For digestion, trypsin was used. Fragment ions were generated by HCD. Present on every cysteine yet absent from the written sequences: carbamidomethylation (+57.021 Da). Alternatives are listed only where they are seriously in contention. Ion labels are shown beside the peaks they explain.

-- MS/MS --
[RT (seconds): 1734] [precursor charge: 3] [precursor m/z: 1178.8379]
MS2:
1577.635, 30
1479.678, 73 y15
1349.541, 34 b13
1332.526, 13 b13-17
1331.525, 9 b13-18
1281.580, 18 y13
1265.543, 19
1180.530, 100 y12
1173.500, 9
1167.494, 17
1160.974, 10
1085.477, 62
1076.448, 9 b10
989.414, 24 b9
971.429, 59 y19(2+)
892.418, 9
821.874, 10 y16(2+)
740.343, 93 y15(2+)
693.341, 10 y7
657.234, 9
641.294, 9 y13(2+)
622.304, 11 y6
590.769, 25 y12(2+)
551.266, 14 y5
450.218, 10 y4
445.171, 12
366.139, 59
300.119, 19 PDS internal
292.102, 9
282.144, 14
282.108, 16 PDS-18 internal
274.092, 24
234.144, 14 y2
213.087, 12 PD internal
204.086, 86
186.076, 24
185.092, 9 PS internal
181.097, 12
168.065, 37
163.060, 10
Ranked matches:
1. SNDSTEQNLSDGTPM(ox)PDSYPTTPSSTDAATSESK (90%)
Modified residues: oxidation on M15; Chemical formula: C141H220N38O66S; Matched intensity: 57%; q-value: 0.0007; Measured neutral mass: 3533.492 Da